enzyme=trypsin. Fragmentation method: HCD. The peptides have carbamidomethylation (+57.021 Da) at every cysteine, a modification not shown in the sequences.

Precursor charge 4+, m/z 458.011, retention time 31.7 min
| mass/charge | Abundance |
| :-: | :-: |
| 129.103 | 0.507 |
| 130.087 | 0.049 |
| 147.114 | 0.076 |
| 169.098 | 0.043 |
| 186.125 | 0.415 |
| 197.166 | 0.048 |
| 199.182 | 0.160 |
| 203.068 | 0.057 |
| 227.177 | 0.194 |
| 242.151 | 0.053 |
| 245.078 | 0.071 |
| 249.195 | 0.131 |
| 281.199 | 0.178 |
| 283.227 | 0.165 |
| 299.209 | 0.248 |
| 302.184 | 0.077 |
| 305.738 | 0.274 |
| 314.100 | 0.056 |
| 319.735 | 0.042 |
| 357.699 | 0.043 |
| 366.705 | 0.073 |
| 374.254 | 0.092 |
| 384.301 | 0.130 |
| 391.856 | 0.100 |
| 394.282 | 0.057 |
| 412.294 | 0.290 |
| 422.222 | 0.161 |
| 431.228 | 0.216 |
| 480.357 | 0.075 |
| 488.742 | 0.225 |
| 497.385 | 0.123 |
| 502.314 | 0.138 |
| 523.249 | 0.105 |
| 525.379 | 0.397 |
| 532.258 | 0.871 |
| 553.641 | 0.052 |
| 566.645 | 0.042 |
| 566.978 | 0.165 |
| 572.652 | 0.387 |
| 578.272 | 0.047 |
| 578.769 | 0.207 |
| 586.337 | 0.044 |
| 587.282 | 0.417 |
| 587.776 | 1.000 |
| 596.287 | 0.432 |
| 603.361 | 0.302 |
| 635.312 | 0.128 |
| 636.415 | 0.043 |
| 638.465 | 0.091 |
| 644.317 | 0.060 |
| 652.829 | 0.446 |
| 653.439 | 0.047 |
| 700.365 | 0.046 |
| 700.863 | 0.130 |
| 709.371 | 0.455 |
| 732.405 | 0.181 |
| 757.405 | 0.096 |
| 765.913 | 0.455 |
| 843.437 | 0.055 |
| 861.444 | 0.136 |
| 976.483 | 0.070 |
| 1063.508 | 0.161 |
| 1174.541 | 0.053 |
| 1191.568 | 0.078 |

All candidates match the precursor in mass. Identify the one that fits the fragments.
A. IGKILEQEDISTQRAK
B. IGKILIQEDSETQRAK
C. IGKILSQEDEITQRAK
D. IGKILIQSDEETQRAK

D.

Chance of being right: 0.99
Peak annotations: [(129.103, "y1-H2O"), (130.087, "y1-NH3"), (147.114, "y1"), (186.125, "int GK"), (199.182, "int IL-CO"), (203.068, "int SD"), (227.177, "int IL"), (242.151, "int IQ"), (245.078, "int DE"), (281.199, "b3-H2O"), (299.209, "b3"), (302.184, "y5++"), (319.735, "b6++"), (357.699, "y6-H2O++"), (366.705, "y6++"), (374.254, "y3"), (384.301, "a4"), (394.282, "b4-H2O"), (412.294, "b4"), (422.222, "y7-H2O++"), (431.228, "y7++"), (488.742, "y8++"), (497.385, "a5"), (502.314, "y4"), (523.249, "y9-H2O++"), (525.379, "b5"), (532.258, "y9++"), (553.641, "y14+++"), (572.652, "y15+++"), (586.337, "y5-NH3"), (587.282, "y10-H2O++"), (587.776, "y10-NH3++"), (596.287, "y10++"), (603.361, "y5"), (638.465, "b6"), (644.317, "y11-NH3++"), (652.829, "y11++"), (700.365, "y12-H2O++"), (700.863, "y12-NH3++"), (709.371, "y12++"), (732.405, "y6"), (757.405, "y13-NH3++"), (765.913, "y13++"), (843.437, "y7-H2O"), (861.444, "y7"), (976.483, "y8"), (1063.508, "y9"), (1174.541, "y10-NH3"), (1191.568, "y10")]